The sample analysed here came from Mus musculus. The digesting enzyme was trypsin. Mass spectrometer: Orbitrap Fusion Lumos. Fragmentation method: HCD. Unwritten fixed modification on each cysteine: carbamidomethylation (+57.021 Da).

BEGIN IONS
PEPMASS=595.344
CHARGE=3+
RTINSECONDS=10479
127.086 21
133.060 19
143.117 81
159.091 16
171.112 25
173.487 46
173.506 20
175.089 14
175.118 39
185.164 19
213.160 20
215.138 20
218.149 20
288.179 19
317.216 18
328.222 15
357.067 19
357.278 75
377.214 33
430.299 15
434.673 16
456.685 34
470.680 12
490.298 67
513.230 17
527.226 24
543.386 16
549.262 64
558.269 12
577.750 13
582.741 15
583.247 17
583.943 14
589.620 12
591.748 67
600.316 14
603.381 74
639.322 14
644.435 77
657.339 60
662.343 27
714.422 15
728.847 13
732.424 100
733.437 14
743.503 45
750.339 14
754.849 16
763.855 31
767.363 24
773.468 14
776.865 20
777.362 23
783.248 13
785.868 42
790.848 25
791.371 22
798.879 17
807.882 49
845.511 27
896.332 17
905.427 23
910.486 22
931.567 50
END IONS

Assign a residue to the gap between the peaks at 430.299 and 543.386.
The peaks are 113.087 apart, matching leucine or isoleucine (L/I) with residue mass 113.084.

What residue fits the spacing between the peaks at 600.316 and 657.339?
The match is glycine (G): gap 57.023, residue mass 57.021.

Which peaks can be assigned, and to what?
y2 +AK	218.149
y3 +V	317.216
y4 +L	430.299
y5 +L	543.386
y6 +T	644.435
y7 +V	743.503
y9 +GM	931.567
b2 +VL	213.160
b6	600.316
b7 +G	657.339
b10 +PVG	910.486
b7-H2O	639.322
a2	185.164
int. TLL	328.222

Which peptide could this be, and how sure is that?
VLVCGAGPVGMVTLLVAK
Chance of being right: 99%

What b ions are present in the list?
b2, b6, b7 and b10.

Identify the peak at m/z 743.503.
The annotation at m/z 743.503 is y7, which stands for the last 7 residues (VTLLVAK), charge 1+.